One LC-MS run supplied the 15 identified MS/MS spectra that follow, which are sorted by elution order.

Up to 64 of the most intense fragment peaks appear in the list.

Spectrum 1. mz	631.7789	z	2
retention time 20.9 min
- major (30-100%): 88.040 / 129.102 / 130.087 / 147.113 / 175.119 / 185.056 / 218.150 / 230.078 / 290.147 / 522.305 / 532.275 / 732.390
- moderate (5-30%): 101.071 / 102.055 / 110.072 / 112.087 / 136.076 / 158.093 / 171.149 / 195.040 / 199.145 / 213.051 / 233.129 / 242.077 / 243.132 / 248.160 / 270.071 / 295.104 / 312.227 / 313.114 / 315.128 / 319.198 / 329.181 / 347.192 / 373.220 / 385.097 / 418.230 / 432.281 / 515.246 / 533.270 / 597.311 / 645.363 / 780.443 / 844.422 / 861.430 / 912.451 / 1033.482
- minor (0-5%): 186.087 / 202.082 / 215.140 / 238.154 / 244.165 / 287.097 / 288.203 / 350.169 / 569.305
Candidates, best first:
- DNGDESINAEAK (0.99)
Precursor mass error: +0.8 ppm | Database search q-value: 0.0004 | Protein: Uncharacterized protein (LMXM_31_0950, E9B2L9) | Taxon: Leishmania mexicana
Fragment matches:
y1-H2O	129.102
y1	147.113
y5	532.275
a1	88.040
y2	218.150
y7	732.390
b2	230.078
y1-NH3	130.087
imm. E	102.055
y6	645.363
b2-NH3	213.051
y8	861.430
y3	347.192
y10	1033.482
y5-NH3	515.246
b3-NH3	270.071
y3-H2O	329.181
y4	418.230
NAE internal	315.128
b4-NH3	385.097
a2	202.082
b3	287.097

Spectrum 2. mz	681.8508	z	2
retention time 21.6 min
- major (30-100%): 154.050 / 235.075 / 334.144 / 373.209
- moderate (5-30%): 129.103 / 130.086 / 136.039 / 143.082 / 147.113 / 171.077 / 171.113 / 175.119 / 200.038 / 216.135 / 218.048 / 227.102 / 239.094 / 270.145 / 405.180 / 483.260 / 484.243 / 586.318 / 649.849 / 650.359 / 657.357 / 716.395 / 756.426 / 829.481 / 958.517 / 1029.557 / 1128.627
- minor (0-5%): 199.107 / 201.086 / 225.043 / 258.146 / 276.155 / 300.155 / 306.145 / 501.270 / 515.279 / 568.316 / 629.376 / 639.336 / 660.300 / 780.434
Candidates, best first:
- SM(ox)VAELSKQPEK (0.99)
Precursor mass error: +0.7 ppm | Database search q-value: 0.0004 | Protein: Uncharacterized protein (LMXM_34_4710, E9B700) | Taxon: Leishmania mexicana
Fragment matches:
b2	235.075
y3	373.209
b3	334.144
y1-H2O	129.103
y9	1029.557
y7	829.481
y6	716.395
y1	147.113
y8	958.517
y10	1128.627
y4-NH3	484.243
b2-CH4SO	171.077
SK internal	216.135
b3-CH4SO	270.145
precursor-CH4SO++	649.849
PE internal	227.102
y1-NH3	130.086
y4-H2O	483.260
b4	405.180
VA internal	171.113
y4	501.270
VAE internal	300.155
PE-CO internal	199.107
y2-H2O	258.146
y9++	515.279
AE internal	201.086
y2	276.155
a3	306.145

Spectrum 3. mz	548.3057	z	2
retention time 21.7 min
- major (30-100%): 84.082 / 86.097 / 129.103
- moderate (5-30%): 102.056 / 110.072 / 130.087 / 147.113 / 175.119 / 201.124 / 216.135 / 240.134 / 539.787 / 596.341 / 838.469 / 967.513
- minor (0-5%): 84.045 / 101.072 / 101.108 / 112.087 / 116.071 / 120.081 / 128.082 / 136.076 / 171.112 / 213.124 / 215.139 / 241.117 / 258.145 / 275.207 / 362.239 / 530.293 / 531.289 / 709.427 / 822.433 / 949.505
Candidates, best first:
- KEELSFSKK (0.99)
Precursor mass error: -0.3 ppm | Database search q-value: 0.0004 | Protein: Pyruvate, phosphate dikinase (LMXM_11_1000, E9ANP4) | Taxon: Leishmania mexicana
Fragment matches:
imm. K-NH3	84.082
y1-H2O	129.103
imm. L/I	86.097
y1	147.113
y1-NH3	130.087
y8	967.513
y7	838.469
precursor-NH3++	539.787
b2-H2O	240.134
y5	596.341
imm. E	102.056
a1	101.108
b8	949.505
imm. E-H2O	84.045
imm. F	120.081
y2	275.207
y3	362.239
b2-NH3	241.117
y6	709.427
b2	258.145

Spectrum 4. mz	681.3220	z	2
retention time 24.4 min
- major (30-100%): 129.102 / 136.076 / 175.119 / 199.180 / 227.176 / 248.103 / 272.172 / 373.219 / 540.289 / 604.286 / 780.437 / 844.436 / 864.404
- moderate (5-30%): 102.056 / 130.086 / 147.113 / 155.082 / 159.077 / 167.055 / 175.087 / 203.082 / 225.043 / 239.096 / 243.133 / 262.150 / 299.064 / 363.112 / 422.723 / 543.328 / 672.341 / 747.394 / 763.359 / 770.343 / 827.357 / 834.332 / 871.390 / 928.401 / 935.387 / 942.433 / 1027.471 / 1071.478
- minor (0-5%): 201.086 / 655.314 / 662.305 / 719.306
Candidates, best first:
- LLEATDDPNAM(ox)R (0.99)
Precursor mass error: +0.1 ppm | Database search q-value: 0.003 | Protein: Ribosome biogenesis protein BOP1 homolog (LMXM_11_0410, E9ANI7) | Taxon: Leishmania mexicana
Fragment matches:
a2	199.180
y5-CH4SO	540.289
y1	175.119
y5	604.286
b2	227.176
y8-CH4SO	871.390
y7-CH4SO	770.343
imm. E	102.056
y8	935.387
y7	834.332
y6	719.306
y6-CH4SO	655.314

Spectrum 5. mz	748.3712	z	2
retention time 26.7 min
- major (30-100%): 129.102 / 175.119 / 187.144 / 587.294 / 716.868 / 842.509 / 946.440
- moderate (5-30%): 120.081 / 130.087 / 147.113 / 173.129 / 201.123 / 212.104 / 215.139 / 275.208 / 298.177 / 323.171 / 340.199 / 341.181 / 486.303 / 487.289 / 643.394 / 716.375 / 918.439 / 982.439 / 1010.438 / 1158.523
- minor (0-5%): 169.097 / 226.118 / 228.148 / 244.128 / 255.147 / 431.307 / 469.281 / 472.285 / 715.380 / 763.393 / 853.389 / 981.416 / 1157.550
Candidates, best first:
- RAPFDM(ox)FEPNKK (0.90)
Precursor mass error: -0.7 ppm | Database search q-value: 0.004 | Protein: Heat shock protein 83-1 (LMXM_32_0312, E9B3L2) | Taxon: Leishmania mexicana
Fragment matches:
y1-H2O	129.102
b8-CH4SO	946.440
b5	587.294
y2	275.208
precursor-CH4SO++	716.375
imm. F	120.081
b8	1010.438
y1	147.113
y4	486.303
y1-NH3	130.087
a8	982.439
PNK internal	340.199
b2	228.148
y4-NH3	469.281

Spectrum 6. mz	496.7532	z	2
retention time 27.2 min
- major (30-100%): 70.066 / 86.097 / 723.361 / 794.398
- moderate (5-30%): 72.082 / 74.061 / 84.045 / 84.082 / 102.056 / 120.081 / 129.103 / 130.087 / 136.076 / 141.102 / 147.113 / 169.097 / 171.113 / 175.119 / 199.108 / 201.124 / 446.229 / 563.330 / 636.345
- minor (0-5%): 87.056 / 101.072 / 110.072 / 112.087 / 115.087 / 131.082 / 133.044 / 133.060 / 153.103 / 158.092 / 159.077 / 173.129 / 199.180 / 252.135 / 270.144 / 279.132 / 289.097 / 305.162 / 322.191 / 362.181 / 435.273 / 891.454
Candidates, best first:
- TPAC(cam)GAIFR (0.99)
Precursor mass error: +0.9 ppm | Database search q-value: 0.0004 | Protein: aspartate--tRNA ligase (LMXM_29_0460, E9B0H1) | Taxon: Leishmania mexicana
Fragment matches:
imm. P	70.066
imm. L/I	86.097
y7	794.398
y6	723.361
y1	175.119
y5	563.330
a2	171.113
PA-CO internal	141.102
b2	199.108
y8++	446.229
a1	74.061
imm. F	120.081
PA internal	169.097
y2	322.191
y1-NH3	158.092
y2-NH3	305.162
AC(cam)G internal	289.097
y8	891.454
b3	270.144
b3-H2O	252.135
imm. C(cam)	133.044
imm. R-NH3	112.087
y3	435.273
y6++	362.181

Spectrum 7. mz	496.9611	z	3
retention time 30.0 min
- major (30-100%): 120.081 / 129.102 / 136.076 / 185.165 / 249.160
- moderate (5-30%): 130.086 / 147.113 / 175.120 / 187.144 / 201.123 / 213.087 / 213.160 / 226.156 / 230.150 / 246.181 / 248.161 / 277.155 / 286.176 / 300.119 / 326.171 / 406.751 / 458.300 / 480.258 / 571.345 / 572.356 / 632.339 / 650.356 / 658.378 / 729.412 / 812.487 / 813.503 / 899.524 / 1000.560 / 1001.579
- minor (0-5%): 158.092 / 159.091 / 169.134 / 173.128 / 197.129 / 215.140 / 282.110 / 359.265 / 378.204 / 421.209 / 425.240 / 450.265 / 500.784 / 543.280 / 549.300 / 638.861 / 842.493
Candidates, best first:
- VLYLTSPKEPLTK (0.99)
Precursor mass error: +1.0 ppm | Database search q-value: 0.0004 | Protein: Endoplasmin homolog (LMXM_08_29_0760, E9AM02) | Taxon: Leishmania mexicana
Fragment matches:
imm. Y	136.076
a2	185.165
y1-H2O	129.102
LY-CO internal	249.160
y1	147.113
y4	458.300
LY internal	277.155
y1-NH3	130.086
y7	812.487
y2	248.161
b2	213.160
y9	1000.560
y8	899.524
y2-H2O	230.150
PK internal	226.156
LT-CO internal	187.144
y7++	406.751
LT-H2O internal	197.129
y8++	450.265
y11++	638.861
LT internal	215.140
y9++	500.784
YLT internal	378.204

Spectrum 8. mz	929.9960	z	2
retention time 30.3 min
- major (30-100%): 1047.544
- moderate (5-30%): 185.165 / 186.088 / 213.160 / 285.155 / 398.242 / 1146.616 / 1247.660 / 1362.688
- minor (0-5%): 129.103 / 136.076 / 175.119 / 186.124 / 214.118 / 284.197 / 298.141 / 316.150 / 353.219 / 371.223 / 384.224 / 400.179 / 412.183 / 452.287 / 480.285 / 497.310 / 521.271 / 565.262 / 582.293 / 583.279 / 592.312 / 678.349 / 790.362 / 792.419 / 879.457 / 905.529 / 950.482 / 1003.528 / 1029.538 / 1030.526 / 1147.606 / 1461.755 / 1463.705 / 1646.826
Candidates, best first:
- IVANVDTVPASSLATTSGR (0.99)
Precursor mass error: -1.2 ppm | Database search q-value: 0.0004 | Protein: Uncharacterized protein (LMXM_17_0010, E9ARC2) | Taxon: Leishmania mexicana
Fragment matches:
y11	1047.544
y14	1362.688
y13	1247.660
a2	185.165
b2	213.160
VAN internal	285.155
y12	1146.616
AN internal	186.088
b4	398.242
y11-NH3	1030.526
y15	1461.755
y1	175.119
VANV internal	384.224
NV internal	214.118
b5	497.310
y9	879.457
VDT-H2O internal	298.141
y11-H2O	1029.538
NV-CO internal	186.124
y17	1646.826
y10	950.482
y8	792.419
b3	284.197
y6	592.312
y5	521.271
b5-NH3	480.285
VDT internal	316.150

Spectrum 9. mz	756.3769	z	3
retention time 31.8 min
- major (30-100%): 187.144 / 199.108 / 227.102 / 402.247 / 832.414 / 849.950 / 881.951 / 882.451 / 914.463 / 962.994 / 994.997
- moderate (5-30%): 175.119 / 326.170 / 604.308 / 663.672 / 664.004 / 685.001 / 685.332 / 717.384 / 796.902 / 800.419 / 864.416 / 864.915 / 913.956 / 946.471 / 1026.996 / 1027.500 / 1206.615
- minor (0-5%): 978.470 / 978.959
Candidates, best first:
- TIPEVAM(ox)M(ox)RPTQYLSDNIR (0.99)
Precursor mass error: +0.1 ppm | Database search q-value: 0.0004 | Protein: Calpain catalytic domain-containing protein (LmxM_30_0440_1, E8NHG6) | Taxon: Leishmania mexicana
Fragment matches:
a2	187.144
y15-CH4SO++ 13C	882.451
y17-CH4SO++	994.997
y15-CH4SO++	881.951
b14++	832.414
y3	402.247
y16-CH4SO++	946.471
y1	175.119
y14++ 13C	864.915
b12-H2O++	685.332
y10	1206.615
PEV internal	326.170
y15++	913.956
y5	604.308
y14++	864.416
y17+++	685.001
y17++	1026.996
y6	717.384
y16++	978.470

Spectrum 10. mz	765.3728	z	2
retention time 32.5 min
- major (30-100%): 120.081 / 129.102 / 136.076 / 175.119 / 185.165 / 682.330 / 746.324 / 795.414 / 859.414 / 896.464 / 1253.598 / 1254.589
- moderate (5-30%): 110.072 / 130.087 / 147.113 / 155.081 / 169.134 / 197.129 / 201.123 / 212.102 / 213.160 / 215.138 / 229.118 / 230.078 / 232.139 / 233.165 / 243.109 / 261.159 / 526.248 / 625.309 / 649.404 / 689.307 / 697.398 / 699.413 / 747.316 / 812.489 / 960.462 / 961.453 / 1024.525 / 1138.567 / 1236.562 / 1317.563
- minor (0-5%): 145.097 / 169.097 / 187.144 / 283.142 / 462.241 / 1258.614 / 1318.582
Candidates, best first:
- VIDNQTLGYFM(ox)GR (0.99)
Precursor mass error: -2.2 ppm | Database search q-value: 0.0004 | Protein: glycine--tRNA ligase (LMXM_36_3840, E9ATG6) | Taxon: Leishmania mexicana
Fragment matches:
a2	185.165
y6-CH4SO	682.330
y1	175.119
imm. F	120.081
y6	746.324
imm. Y	136.076
y7-CH4SO	795.414
y8-CH4SO	896.464
y11-CH4SO	1253.598
y7	859.414
y8	960.462
b2	213.160
y4	526.248
y2	232.139
y10-CH4SO	1138.567
TL internal	215.138
TL-H2O internal	197.129
DN internal	230.078
ID-CO internal	201.123
y9-CH4SO	1024.525
y5	689.307
ID internal	229.118
y5-CH4SO	625.309
NQ internal	243.109
TL-CO internal	187.144

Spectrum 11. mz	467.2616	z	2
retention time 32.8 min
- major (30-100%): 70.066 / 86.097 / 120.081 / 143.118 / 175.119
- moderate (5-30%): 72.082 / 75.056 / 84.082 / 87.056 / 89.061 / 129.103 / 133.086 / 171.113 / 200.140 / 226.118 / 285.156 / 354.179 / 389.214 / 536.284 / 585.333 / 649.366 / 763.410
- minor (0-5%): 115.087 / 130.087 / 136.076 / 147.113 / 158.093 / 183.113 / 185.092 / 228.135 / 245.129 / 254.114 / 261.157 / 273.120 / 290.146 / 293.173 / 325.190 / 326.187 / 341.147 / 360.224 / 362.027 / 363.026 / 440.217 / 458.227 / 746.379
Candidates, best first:
- GINIFVDR (0.99)
Precursor mass error: +0.7 ppm | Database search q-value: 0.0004 | Protein: Glycine cleavage system P protein (LMXM_26_0030, E9AXY6) | Taxon: Leishmania mexicana
Fragment matches:
imm. L/I	86.097
a2	143.118
y1	175.119
imm. F	120.081
y4	536.284
IN-CO internal	200.140
b2	171.113
imm. V	72.082
y6	763.410
imm. N	87.056
b3	285.156
y3	389.214
y5	649.366
y2-NH3	273.120
y5++	325.190
y6-NH3	746.379
IN internal	228.135
y2	290.146
y1-NH3	158.093

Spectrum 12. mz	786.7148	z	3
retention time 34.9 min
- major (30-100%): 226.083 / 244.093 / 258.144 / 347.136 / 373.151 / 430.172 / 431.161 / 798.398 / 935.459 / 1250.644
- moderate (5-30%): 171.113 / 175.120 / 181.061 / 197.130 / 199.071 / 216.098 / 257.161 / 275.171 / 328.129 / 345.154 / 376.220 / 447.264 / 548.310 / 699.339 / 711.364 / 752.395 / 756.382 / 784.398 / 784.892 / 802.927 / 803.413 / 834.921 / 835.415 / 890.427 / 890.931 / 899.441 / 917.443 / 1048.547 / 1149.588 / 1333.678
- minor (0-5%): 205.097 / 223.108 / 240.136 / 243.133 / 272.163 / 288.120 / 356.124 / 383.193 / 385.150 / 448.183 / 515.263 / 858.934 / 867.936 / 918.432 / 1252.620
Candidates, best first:
- ENFGIETGLM(ox)TTIHSYTATQK (0.99)
Precursor mass error: +0.7 ppm | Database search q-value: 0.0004 | Protein: Glyceraldehyde-3-phosphate dehydrogenase (LMXM_29_2980, E9B170) | Taxon: Leishmania mexicana
Fragment matches:
y8	935.459
b2	244.093
b2-H2O	226.083
b4-H2O	430.172
y7	798.398
b3-H2O	373.151
y11	1250.644
y2-NH3	258.144
b4-NH3	431.161
y12-CH4SO	1333.678
y3	376.220
y10	1149.588
y16++	899.441
y16-NH3++	890.931
y15++ 13C	835.415
y9	1048.547
y5	548.310
y6	711.364
a2	216.098
y15++	834.921
y14++	784.398
y4	447.264
y2	275.171
y14-CH4SO++	752.395
y8-H2O	917.443
GI internal	171.113
y2-H2O	257.161
y16-H2O++	890.427
y12++	699.339
b4	448.183
ETG internal	288.120
IE internal	243.133
TGL internal	272.163
y8-NH3	918.432
FG internal	205.097

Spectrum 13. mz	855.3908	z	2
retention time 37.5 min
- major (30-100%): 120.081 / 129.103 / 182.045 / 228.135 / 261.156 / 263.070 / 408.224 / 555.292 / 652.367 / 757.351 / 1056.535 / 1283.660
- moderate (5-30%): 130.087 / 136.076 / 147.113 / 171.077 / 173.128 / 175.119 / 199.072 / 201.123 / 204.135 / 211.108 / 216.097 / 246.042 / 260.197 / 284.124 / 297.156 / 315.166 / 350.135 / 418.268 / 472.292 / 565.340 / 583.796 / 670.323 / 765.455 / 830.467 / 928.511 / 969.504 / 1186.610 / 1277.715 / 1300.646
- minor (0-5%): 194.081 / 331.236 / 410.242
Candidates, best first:
- DM(ox)FNEEYLSFSAIK (0.99)
Precursor mass error: +0.9 ppm | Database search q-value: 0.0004 | Protein: Probable eukaryotic initiation factor 4A (LMXM_34_3100, E9B6I9) | Taxon: Leishmania mexicana
Fragment matches:
imm. F	120.081
b2	263.070
y6	652.367
y1-H2O	129.103
y1	147.113
y8	928.511
y4	418.268
imm. Y	136.076
y7	765.455
y1-NH3	130.087
y11	1300.646
b2-CH4SO	199.072
y10	1186.610
y2	260.197
y5	565.340
y3	331.236

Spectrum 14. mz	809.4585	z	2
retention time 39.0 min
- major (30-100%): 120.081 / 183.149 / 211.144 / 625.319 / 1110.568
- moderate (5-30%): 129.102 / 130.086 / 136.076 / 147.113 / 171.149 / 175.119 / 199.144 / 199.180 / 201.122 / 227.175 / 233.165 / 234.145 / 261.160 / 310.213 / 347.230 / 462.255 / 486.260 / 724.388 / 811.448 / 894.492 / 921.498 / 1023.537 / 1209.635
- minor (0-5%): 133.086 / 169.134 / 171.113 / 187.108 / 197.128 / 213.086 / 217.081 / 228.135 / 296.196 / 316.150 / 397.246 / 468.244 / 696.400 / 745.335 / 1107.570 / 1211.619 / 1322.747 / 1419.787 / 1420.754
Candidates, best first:
- VVPLVSEGLVYDLSK (0.99)
Precursor mass error: -0.0 ppm | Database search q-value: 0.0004 | Protein: Tubulin folding cofactor D (LMXM_24_2020, E9AX48) | Taxon: Leishmania mexicana
Fragment matches:
y10	1110.568
y5	625.319
y11	1209.635
VPL internal	310.213
a2	171.149
imm. Y	136.076
y1-H2O	129.102
y8	894.492
y1	147.113
y1-NH3	130.086
y2	234.145
y4	462.255
y3	347.230
y9	1023.537
y6	724.388
b2	199.144
b3	296.196
VSE internal	316.150
PLVS internal	397.246

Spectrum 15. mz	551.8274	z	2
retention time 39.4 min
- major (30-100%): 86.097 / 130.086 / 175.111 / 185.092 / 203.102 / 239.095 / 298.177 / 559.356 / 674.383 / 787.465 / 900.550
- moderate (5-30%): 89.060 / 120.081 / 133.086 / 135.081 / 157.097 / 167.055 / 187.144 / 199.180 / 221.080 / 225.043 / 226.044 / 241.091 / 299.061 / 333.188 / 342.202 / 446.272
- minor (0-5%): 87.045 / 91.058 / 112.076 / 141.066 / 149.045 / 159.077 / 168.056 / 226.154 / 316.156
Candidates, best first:
- TTLLDLLSAR (0.99)
Precursor mass error: +0.8 ppm | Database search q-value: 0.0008 | Protein: ABC transporter-like protein (LMXM_23_0380, E9AW42) | Taxon: Leishmania mexicana
Fragment matches:
imm. L/I	86.097
y6	674.383
y7	787.465
b2-H2O	185.092
y5	559.356
y8	900.550
b3-H2O	298.177
b2	203.102
y4	446.272
LLD internal	342.202
y3	333.188
SA-H2O internal	141.066
SA internal	159.077

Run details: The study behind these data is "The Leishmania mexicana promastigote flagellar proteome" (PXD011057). Sample source (organism): Leishmania mexicana MHOM/GT/2001/U1103. Recorded for this sample: run type: fraction series; time: promastigote stage; material: deflagellated cell bodies; extract: detergent-soluble (1% octylglucoside supernatant); fraction: gel slice 3. Protease for the digest: trypsin. Acquired on Q Exactive.